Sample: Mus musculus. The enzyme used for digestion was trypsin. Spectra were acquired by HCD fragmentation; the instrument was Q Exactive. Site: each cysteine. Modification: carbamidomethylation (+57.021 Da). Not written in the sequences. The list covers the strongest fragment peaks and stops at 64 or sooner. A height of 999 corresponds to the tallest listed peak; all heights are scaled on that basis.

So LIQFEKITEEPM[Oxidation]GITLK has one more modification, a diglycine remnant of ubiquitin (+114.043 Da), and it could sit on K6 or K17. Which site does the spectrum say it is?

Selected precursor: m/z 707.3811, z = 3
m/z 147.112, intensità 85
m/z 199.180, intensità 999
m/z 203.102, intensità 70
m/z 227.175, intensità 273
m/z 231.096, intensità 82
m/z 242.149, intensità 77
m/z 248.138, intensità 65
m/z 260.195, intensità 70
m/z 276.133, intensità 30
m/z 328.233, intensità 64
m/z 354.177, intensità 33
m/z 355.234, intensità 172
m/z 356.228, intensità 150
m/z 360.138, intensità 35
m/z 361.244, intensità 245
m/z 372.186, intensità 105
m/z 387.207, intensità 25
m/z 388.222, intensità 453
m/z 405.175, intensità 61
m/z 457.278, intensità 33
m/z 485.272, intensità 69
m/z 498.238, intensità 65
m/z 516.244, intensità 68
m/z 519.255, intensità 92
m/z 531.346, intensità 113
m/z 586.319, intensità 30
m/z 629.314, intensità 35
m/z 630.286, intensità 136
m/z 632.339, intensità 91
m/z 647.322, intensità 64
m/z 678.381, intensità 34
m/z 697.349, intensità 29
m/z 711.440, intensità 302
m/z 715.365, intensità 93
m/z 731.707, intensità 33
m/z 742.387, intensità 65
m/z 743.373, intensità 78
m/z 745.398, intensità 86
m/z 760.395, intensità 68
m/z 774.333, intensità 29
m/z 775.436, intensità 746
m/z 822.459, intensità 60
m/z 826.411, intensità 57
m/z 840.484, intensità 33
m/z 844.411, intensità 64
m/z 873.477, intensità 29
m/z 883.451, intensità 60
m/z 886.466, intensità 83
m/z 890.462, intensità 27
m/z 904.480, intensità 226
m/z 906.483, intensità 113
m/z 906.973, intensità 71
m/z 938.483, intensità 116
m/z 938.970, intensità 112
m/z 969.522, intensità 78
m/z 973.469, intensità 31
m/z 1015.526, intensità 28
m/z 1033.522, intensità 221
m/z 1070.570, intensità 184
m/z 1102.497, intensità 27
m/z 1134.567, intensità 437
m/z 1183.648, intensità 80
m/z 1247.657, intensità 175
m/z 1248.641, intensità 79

The assignment to K6 agrees with y7^2+ at 388.222, y7 at 775.436 and y10 at 1134.567, while the assignment to K17 does not. The modification resides on K6; written in full, LIQFEK[GG]ITEEPM[Oxidation]GITLK.

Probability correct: 0.99
Marked peaks: y1 147.112, a2 199.180, TE-CO internal 203.102, b2 227.175, TE internal 231.096, IQ internal 242.149, QF-CO internal 248.138, y2 260.195, QF internal 276.133, K[GG]I-CO internal 328.233, EK[GG]-H2O internal 354.177, b3 355.234, K[GG]I internal 356.228, TEE internal 360.138, y3 361.244, EK[GG] internal 372.186, y7^2+ 388.222, QFE internal 405.175, K[GG]IT internal 457.278, b4-NH3 485.272, PM[Oxidation]GIT internal 516.244, FEK[GG] internal 519.255, y5 531.346, EK[GG]IT internal 586.319, FEK[GG]I internal 632.339, y6 678.381, y7-CH4SO 711.440, y12^2+ 745.398, y7 775.436, y8-CH4SO 840.484, b6 873.477, y14^2+ 883.451, y8-H2O 886.466, y8 904.480, y15-H2O^2+ 938.483, y15-NH3^2+ 938.970, y9-CH4SO 969.522, y9 1033.522, y10-CH4SO 1070.570, y10 1134.567, y11-CH4SO 1183.648, y11 1247.657